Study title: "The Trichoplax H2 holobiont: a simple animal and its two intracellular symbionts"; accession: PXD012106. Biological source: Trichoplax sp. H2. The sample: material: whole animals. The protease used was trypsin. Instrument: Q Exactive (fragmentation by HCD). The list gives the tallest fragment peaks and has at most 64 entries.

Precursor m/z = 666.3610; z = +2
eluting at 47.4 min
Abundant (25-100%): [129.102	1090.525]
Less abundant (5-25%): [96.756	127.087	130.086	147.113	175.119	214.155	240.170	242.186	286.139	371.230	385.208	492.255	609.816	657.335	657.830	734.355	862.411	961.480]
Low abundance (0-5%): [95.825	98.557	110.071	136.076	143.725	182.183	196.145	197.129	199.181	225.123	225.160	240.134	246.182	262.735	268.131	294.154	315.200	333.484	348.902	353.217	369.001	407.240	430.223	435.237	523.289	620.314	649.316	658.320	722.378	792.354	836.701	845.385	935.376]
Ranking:
  IKEVQNQGPYR (confidence 90%)
Modifications: none; Theoretical neutral mass: 1330.6993 Da; Precursor error: +6.1 ppm; Explained intensity: 43%; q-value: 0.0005; Order not shown by the fragments: P9-Y10
Fragment matches: {"175.119": "y1", "435.237": "y3", "492.255": "y4", "620.314": "y5", "734.355": "y6", "862.411": "y7", "961.480": "y8", "1090.525": "y9", "609.816": "y10++", "242.186": "b2", "371.230": "b3", "845.385": "y7-NH3", "225.160": "b2-NH3", "353.217": "b3-H2O", "136.076": "imm Y"}